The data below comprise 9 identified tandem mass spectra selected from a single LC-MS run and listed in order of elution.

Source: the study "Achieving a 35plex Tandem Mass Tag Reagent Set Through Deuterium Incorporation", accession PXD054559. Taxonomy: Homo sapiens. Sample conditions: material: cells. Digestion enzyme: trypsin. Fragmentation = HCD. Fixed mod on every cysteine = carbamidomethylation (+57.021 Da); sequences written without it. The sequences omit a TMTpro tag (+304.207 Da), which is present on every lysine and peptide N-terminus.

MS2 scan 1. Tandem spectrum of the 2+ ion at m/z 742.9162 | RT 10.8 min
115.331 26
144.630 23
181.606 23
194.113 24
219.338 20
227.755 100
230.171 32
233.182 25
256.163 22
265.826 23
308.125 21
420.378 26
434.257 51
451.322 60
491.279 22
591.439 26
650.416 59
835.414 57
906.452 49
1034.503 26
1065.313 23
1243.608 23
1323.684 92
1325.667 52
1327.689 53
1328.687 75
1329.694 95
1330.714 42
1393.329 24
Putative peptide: EGSEQAQK
Conf.: high, 98%
Modifications: only the fixed ones; Molecular formula: C50[13C]14H107N13[15N]4O22; Calculated mass: 1483.8128 Da; Backbone bonds with an ion: 5 of 7; Source protein: Choline kinase alpha (CHKA, P35790); Species: Homo sapiens
Peak assignments:
* 434.26 = b1
* 451.32 = y1
* 491.28 = b2
* 650.42 = y3
* 835.41 = b5
* 906.45 = b6
* 1034.50 = b7

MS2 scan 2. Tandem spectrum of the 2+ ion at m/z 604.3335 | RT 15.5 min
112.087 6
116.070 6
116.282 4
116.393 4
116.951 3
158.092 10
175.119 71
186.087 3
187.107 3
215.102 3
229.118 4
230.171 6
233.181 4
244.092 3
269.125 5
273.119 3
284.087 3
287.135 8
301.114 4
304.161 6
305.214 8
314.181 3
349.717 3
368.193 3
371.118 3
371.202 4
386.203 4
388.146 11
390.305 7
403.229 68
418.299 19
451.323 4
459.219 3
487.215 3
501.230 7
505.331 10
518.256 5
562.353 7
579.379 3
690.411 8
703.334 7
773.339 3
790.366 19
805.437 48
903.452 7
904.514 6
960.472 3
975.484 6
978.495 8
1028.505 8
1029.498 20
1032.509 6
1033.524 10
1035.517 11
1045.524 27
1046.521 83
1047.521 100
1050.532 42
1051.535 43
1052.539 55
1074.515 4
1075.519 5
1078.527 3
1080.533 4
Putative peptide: LSGQDVER
Conf.: high, 99%
Modifications: only the fixed ones; Molecular formula: C44[13C]7H87N13[15N]2O18; Calculated mass: 1206.6529 Da; Backbone bonds with an ion: 7 of 7
Peak assignments:
* 112.09 = imm. R-NH3
* 158.09 = y1-NH3
* 175.12 = y1
* 273.12 = int(SGQ)
* 287.14 = y2-NH3
* 301.11 = int(GQD)
* 304.16 = y2
* 305.21 = intact tag
* 386.20 = y3-NH3
* 388.15 = int(SGQD)
* 390.31 = a1
* 403.23 = y3
* 418.30 = b1
* 501.23 = y4-NH3
* 505.33 = b2
* 518.26 = y4
* 562.35 = b3
* 690.41 = b4
* 703.33 = y6
* 773.34 = y7-NH3
* 790.37 = y7
* 805.44 = b5

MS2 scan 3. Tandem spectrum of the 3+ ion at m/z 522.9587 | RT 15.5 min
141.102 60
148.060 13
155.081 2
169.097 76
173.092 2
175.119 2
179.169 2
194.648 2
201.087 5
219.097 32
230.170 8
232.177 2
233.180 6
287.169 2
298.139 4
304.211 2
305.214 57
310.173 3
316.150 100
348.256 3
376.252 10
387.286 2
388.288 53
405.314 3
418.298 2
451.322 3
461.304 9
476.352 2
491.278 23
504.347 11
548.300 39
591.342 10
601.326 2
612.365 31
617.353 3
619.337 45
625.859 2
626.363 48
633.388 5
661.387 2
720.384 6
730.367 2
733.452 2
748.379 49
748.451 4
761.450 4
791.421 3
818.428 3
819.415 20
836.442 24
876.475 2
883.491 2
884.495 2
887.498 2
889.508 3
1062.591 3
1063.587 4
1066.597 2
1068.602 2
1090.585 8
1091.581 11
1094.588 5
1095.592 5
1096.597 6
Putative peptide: ADGAEAKPAE
Conf.: high, 99%
Modifications: only the fixed ones; Molecular formula: C55[13C]14H113N13[15N]4O23; Calculated mass: 1565.8546 Da; Backbone bonds with an ion: 9 of 9; Source protein: Myosin-9 (MYH9, P35579); Species: Homo sapiens
Peak assignments:
* 141.10 = int(PA-CO)
* 148.06 = y1
* 169.10 = int(PA)
* 201.09 = y2-H2O
* 219.10 = y2
* 298.14 = y3-H2O
* 305.21 = intact tag
* 316.15 = y3
* 348.26 = a1
* 376.25 = b1
* 476.35 = int(AK-CO)
* 491.28 = b2
* 504.35 = int(AK)
* 548.30 = b3
* 591.34 = a4
* 601.33 = b4-H2O
* 617.35 = b7-H2O++
* 619.34 = b4
* 626.36 = b7++
* 633.39 = int(EAK)
* 720.38 = a5
* 730.37 = b5-H2O
* 748.38 = b5
* 748.45 = y4
* 791.42 = a6
* 819.42 = b6

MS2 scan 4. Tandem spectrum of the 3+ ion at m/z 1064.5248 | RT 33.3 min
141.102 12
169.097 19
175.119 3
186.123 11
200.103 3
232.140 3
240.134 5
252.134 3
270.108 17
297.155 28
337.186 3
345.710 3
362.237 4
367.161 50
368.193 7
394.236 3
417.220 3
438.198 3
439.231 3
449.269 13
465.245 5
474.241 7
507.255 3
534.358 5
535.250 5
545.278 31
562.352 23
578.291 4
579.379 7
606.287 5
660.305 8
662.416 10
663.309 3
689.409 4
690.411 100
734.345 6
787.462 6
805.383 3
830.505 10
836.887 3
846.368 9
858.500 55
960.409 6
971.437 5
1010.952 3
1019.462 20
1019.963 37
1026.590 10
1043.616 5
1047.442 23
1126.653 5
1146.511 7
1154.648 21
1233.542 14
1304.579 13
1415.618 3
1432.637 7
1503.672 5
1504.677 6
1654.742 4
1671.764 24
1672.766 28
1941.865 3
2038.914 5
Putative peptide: GSLQPAPAQPPGDPAAQASVSNGEDAGGGAGR
Conf.: high, 99%
Modifications: only the fixed ones; Molecular formula: C126[13C]7H212N40[15N]2O49; Calculated mass: 3190.5564 Da; Backbone bonds with an ion: 23 of 31; Source protein: Ubiquitin domain-containing protein UBFD1 (UBFD1, O14562); Species: Homo sapiens
Peak assignments:
* 141.10 = int(PA-CO)
* 169.10 = int(PA)
* 175.12 = y1
* 200.10 = int(AQ)
* 232.14 = y2
* 240.13 = int(APA)
* 252.13 = int(PPG)
* 270.11 = int(PGD)
* 297.16 = int(QPA)
* 337.19 = int(PAPA)
* 362.24 = b1
* 367.16 = int(PPGD)
* 368.19 = int(APAQ)
* 417.22 = y5
* 438.20 = int(PGDPA)
* 439.23 = int(PAAQA)
* 449.27 = b2
* 465.25 = int(PAPAQ)
* 474.24 = y6
* 534.36 = a3
* 535.25 = int(PPGDPA)
* 545.28 = y7
* 562.35 = b3
* 660.31 = y8
* 662.42 = a4
* 690.41 = b4
* 787.46 = b5
* 830.51 = a6
* 846.37 = y10
* 858.50 = b6
* 960.41 = y11
* 1010.95 = y23-NH3++
* 1019.46 = y23++
* 1019.96 = y23++ M+1
* 1026.59 = b8
* 1047.44 = y12
* 1126.65 = a9
* 1146.51 = y13
* 1154.65 = b9
* 1233.54 = y14
* 1304.58 = y15
* 1415.62 = y16-NH3
* 1432.64 = y16
* 1503.67 = y17
* 1504.68 = y17 M+1
* 1654.74 = y19-NH3
* 1671.76 = y19
* 1672.77 = y19 M+1

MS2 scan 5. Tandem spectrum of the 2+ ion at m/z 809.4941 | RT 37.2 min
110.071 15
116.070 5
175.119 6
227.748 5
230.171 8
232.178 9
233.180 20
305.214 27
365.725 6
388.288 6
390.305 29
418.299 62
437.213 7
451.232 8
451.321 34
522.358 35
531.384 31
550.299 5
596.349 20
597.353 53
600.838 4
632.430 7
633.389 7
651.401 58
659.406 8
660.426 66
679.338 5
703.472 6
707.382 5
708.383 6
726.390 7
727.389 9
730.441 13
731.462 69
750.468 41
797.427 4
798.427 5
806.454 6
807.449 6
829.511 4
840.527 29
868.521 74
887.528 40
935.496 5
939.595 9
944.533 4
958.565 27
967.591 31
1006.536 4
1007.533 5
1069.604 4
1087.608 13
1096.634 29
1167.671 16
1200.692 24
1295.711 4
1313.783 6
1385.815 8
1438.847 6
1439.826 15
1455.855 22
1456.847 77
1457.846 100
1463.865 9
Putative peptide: ILEAHVEAK
Conf.: high, 99%
Modifications: only the fixed ones; Molecular formula: C61[13C]14H126N14[15N]4O20; Calculated mass: 1616.9747 Da; Backbone bonds with an ion: 8 of 8; Source protein: Tripartite motif-containing protein 72 (TRIM72, Q6ZMU5); Species: Homo sapiens
Peak assignments:
* 110.07 = imm. H
* 305.21 = intact tag
* 390.31 = a1
* 418.30 = b1
* 437.21 = int(EAHV)
* 451.23 = int(LEAH)
* 451.32 = y1
* 522.36 = y2
* 531.38 = b2
* 632.43 = a3
* 633.39 = y3-H2O
* 651.40 = y3
* 660.43 = b3
* 703.47 = a4
* 731.46 = b4
* 750.47 = y4
* 840.53 = a5
* 868.52 = b5
* 887.53 = y5
* 939.60 = a6
* 958.57 = y6
* 967.59 = b6
* 1069.60 = y7-H2O
* 1087.61 = y7
* 1096.63 = b7
* 1167.67 = b8
* 1200.69 = y8

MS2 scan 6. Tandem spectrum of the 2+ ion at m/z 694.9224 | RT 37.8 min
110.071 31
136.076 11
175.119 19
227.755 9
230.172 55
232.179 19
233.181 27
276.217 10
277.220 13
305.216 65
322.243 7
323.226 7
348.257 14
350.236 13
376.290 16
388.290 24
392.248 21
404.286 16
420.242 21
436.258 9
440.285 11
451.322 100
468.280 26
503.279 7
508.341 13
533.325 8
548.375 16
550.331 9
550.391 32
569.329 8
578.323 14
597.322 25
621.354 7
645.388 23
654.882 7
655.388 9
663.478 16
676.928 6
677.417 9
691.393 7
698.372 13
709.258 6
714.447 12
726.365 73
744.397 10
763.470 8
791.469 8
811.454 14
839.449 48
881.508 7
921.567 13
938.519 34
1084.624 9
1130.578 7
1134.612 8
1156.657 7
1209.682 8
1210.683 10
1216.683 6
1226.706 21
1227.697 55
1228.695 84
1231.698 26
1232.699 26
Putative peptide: SQTFLGK
Conf.: fairly high, 90%
Modifications: only the fixed ones; Molecular formula: C51[13C]14H107N11[15N]4O17; Calculated mass: 1387.8320 Da; Backbone bonds with an ion: 4 of 6
Peak assignments:
* 305.22 = intact tag
* 392.25 = b1
* 451.32 = y1
* 503.28 = b2-NH3
* 508.34 = y2
* 621.35 = b3
* 881.51 = b5

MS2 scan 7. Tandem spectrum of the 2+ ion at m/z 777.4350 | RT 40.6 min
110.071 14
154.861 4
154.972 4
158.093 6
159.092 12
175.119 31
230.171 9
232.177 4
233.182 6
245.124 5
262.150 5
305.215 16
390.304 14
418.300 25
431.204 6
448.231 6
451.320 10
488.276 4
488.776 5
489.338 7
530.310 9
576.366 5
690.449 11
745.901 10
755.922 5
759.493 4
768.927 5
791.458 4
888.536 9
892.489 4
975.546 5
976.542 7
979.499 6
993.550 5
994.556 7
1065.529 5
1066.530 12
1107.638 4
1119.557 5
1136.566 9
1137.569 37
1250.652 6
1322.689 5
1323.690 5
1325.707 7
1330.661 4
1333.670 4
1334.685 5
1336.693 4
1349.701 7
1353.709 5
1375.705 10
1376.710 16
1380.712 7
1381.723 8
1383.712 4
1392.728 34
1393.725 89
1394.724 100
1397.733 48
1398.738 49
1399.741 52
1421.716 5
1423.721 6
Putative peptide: IASSQTTIWSR
Conf.: high, 99%
Modifications: only the fixed ones; Molecular formula: C62[13C]7H113N17[15N]2O21; Calculated mass: 1552.8534 Da; Backbone bonds with an ion: 8 of 10; Source protein: Protein FAM83D (FAM83D, Q9H4H8); Species: Homo sapiens
Peak assignments:
* 158.09 = y1-NH3
* 159.09 = imm. W
* 175.12 = y1
* 245.12 = y2-NH3
* 262.15 = y2
* 305.22 = intact tag
* 390.30 = a1
* 418.30 = b1
* 431.20 = y3-NH3
* 448.23 = y3
* 489.34 = b2
* 576.37 = b3
* 768.93 = p-NH3++
* 791.46 = b5
* 975.55 = b7-H2O
* 993.55 = b7
* 1065.53 = y9
* 1136.57 = y10

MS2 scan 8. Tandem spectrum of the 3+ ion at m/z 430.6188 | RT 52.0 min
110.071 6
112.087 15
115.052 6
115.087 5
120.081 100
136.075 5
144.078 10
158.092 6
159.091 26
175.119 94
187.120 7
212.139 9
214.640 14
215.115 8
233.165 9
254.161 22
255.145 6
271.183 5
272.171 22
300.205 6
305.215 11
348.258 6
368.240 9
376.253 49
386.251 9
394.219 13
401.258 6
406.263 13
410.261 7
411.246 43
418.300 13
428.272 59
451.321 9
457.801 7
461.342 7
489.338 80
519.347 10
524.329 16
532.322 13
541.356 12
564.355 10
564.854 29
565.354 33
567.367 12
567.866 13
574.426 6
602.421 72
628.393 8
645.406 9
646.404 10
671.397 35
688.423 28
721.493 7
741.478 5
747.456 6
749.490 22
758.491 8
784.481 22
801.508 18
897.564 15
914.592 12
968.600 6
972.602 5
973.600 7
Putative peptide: ALLFIPRR
Conf.: high, 99%
Modifications: only the fixed ones; Molecular formula: C55[13C]7H105N15[15N]2O12; Calculated mass: 1288.8304 Da; Backbone bonds with an ion: 6 of 7; Source protein: Heat shock protein HSP 90-beta (HSP90AB1, P08238); Species: Homo sapiens
Peak assignments:
* 112.09 = imm. R-NH3
* 120.08 = imm. F
* 158.09 = y1-NH3
* 175.12 = y1
* 214.64 = y3++
* 254.16 = int(PR)
* 271.18 = y4++
* 305.22 = intact tag
* 348.26 = a1
* 376.25 = b1
* 401.26 = y6++
* 410.26 = y3-H2O
* 411.25 = y3-NH3
* 428.27 = y3
* 457.80 = y7++
* 461.34 = a2
* 489.34 = b2
* 524.33 = y4-NH3
* 541.36 = y4
* 574.43 = a3
* 602.42 = b3
* 671.40 = y5-NH3
* 688.42 = y5
* 721.49 = a4
* 749.49 = b4
* 784.48 = y6-NH3
* 801.51 = y6
* 897.56 = y7-NH3
* 914.59 = y7

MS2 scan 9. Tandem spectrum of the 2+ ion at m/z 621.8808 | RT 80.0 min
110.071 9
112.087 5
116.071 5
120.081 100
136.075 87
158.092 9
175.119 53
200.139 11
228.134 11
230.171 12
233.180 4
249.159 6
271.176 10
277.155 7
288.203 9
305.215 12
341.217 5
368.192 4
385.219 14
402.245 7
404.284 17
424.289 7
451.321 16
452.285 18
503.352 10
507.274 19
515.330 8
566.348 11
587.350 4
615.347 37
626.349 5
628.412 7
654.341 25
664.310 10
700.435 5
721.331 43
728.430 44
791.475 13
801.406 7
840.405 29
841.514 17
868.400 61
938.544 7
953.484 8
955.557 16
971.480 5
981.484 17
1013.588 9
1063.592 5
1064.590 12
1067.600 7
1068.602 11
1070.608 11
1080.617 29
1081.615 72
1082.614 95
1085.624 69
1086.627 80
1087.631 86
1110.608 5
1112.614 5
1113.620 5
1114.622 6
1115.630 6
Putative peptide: FYLLNIR
Conf.: high, 99%
Modifications: only the fixed ones; Molecular formula: C54[13C]7H96N12[15N]2O13; Calculated mass: 1241.7457 Da; Backbone bonds with an ion: 6 of 6; Source protein: Protein wntless homolog (WLS, Q5T9L3); Species: Homo sapiens
Peak assignments:
* 112.09 = imm. R-NH3
* 120.08 = imm. F
* 136.08 = imm. Y
* 158.09 = y1-NH3
* 175.12 = y1
* 271.18 = y2-NH3
* 288.20 = y2
* 305.22 = intact tag
* 341.22 = int(LLN)
* 385.22 = y3-NH3
* 402.25 = y3
* 424.29 = a1
* 452.29 = b1
* 515.33 = y4
* 587.35 = a2
* 615.35 = b2
* 628.41 = y5
* 700.44 = a3
* 728.43 = b3
* 791.48 = y6
* 841.51 = b4
* 955.56 = b5